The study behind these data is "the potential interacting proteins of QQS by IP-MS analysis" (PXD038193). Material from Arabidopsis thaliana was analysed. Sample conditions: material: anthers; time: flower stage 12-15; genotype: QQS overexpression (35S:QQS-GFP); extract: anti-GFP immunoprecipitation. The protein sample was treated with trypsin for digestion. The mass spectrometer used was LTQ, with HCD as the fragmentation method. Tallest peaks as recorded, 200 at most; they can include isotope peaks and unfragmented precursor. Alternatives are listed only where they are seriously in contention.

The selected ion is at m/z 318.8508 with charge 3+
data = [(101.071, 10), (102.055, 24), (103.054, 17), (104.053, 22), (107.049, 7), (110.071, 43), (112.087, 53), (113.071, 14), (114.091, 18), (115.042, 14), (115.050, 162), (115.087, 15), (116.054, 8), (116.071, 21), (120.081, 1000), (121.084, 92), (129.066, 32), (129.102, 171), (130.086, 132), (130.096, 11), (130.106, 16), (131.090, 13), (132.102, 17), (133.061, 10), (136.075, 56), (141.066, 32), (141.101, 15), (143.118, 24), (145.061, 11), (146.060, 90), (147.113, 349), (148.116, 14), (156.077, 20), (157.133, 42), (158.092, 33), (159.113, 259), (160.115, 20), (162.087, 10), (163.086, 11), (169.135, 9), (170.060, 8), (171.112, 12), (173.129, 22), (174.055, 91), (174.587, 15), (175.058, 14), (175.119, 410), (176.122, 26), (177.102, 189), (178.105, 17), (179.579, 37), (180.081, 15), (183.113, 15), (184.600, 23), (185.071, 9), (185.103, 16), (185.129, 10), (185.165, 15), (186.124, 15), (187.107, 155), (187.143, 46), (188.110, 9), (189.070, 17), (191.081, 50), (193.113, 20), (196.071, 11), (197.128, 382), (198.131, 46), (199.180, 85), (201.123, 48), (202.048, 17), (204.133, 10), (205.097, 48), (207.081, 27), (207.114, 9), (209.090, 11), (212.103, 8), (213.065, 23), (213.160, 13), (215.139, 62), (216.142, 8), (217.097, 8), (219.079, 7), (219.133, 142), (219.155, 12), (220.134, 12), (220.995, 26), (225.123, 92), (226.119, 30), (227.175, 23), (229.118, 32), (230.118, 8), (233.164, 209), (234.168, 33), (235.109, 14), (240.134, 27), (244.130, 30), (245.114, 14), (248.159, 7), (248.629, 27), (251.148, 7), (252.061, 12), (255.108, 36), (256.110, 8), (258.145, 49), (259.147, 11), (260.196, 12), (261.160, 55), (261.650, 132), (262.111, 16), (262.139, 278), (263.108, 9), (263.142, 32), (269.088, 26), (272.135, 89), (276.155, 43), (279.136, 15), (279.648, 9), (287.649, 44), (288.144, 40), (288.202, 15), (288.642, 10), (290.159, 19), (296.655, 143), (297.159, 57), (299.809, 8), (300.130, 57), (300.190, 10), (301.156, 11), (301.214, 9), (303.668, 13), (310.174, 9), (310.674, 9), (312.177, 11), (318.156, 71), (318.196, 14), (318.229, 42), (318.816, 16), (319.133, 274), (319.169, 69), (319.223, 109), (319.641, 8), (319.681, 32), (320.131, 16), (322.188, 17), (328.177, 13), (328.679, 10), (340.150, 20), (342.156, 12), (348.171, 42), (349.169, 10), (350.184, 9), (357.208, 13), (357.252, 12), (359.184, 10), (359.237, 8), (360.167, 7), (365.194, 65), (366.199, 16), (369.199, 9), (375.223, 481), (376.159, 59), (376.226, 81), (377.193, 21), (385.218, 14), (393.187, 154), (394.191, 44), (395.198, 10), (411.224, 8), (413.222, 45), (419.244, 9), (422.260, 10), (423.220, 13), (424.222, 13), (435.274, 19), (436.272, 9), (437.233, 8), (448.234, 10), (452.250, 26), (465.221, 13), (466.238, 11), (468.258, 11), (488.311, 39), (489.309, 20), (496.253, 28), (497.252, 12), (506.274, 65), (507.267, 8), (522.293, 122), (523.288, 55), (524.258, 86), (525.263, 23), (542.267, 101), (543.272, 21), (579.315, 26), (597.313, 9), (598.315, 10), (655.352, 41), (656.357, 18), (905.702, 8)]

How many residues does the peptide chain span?
Residue count: 8.

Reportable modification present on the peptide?
The answer is no.

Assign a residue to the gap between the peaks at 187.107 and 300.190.
Observed difference: 113.083. Matching residue: leucine or isoleucine (L/I). Residue mass: 113.084.

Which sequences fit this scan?
SVLLETHR (very high, 98%)

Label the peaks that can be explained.
imm. E 102.055, imm. H 110.071, imm. R-NH3 112.087, y1-NH3 158.092, a2 159.113, a2 isotope 160.115, y1 175.119, y1 isotope 176.122, b2 187.107, b2 isotope 188.110, y3^2 207.114, b3 300.190, y2 312.177, y5^2 328.177, y5^2 isotope 328.679, y3 413.222, y4-H2O 524.258, y4-H2O isotope 525.263, y4 542.267, y4 isotope 543.272, y5 655.352, y5 isotope 656.357

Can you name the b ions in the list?
b2 and b3.

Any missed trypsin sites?
It has none.

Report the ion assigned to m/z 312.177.
That's y2 at m/z 312.177, in other words the last 2 residues (HR), charge 1+.

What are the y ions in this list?
y1, y2, y3, y4 and y5.